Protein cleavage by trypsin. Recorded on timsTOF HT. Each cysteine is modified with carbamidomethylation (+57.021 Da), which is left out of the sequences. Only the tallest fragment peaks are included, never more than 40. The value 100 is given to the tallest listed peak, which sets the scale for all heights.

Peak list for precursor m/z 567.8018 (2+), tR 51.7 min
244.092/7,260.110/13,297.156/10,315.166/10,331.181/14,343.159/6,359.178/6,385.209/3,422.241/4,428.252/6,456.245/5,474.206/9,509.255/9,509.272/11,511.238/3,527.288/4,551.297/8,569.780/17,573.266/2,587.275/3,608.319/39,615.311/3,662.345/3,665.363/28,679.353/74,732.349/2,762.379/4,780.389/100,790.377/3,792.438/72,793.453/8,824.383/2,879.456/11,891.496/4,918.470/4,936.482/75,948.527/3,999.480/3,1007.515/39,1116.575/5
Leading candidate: ADGVLAGGATFR
Assignment confidence: 99%
Other contenders: none close
Modifications: none
Precursor error: +5.4 ppm
Intensity explained: 42%
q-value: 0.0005
Neutral mass: 1133.589 Da
Order not shown by the fragments: A1-D2, G8-R12
Annotation: b(3)+ (244.092), a(4)+ (315.166), y(7)-H2O++ (331.181), b(4)+ (343.159), internal-DGVL (385.209), a(5)+ (428.252), b(5)+ (456.245), b(6)-H2O+ (509.272), b(6)+ (527.288), y(5)+ (551.297), y(6)+ (608.319), y(7)+ (679.353), y(8)+ (792.438), y(9)+ (891.496), y(10)+ (948.527)